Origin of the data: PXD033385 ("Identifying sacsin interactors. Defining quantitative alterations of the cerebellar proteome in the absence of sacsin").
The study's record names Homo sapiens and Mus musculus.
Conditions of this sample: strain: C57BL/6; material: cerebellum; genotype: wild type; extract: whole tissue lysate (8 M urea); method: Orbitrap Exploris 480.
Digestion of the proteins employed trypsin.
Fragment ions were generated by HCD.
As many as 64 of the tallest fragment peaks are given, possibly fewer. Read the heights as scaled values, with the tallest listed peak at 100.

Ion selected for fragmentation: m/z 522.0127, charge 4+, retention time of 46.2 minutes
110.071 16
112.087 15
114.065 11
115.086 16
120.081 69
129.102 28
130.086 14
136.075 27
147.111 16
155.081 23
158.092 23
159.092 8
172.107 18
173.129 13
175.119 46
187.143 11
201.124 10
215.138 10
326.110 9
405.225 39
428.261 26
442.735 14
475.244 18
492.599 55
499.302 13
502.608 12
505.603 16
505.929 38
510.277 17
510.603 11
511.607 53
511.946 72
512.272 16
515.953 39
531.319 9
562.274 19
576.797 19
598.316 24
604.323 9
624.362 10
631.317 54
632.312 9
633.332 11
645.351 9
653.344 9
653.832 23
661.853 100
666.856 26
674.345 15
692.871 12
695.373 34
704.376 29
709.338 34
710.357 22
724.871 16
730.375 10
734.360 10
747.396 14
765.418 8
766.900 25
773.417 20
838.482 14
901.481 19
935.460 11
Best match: RTFPEMQFFQQENVRK (0.90)
PTMs: none | Calculated monoisotopic mass: 2084.0262 Da | Error: -2.1 ppm | Matched intensity: 25% | Neutral mass: 2084.022 Da
Labelled peaks:
110.071 16 n/a
112.087 15 imm(R-NH3)
114.065 11 n/a
115.086 16 n/a
120.081 69 imm(F)
129.102 28 y1-H2O
130.086 14 y1-NH3
136.075 27 n/a
147.111 16 y1
155.081 23 n/a
158.092 23 n/a
159.092 8 n/a
172.107 18 n/a
173.129 13 n/a
175.119 46 n/a
187.143 11 n/a
201.124 10 n/a
215.138 10 n/a
326.110 9 n/a
405.225 39 b3
428.261 26 n/a
442.735 14 y7-NH3^2+
475.244 18 n/a
492.599 55 n/a
499.302 13 y4-NH3
502.608 12 n/a
505.603 16 n/a
505.929 38 n/a
510.277 17 n/a
510.603 11 n/a
511.607 53 n/a
511.946 72 n/a
512.272 16 n/a
515.953 39 n/a
531.319 9 n/a
562.274 19 n/a
576.797 19 n/a
598.316 24 y9^2+
604.323 9 n/a
624.362 10 n/a
631.317 54 b5
632.312 9 n/a
633.332 11 n/a
645.351 9 n/a
653.344 9 y10-H2O^2+
653.832 23 y10-NH3^2+
661.853 100 n/a
666.856 26 n/a
674.345 15 n/a
692.871 12 n/a
695.373 34 n/a
704.376 29 n/a
709.338 34 n/a
710.357 22 n/a
724.871 16 n/a
730.375 10 n/a
734.360 10 n/a
747.396 14 n/a
765.418 8 n/a
766.900 25 n/a
773.417 20 y6
838.482 14 n/a
901.481 19 y7
935.460 11 n/a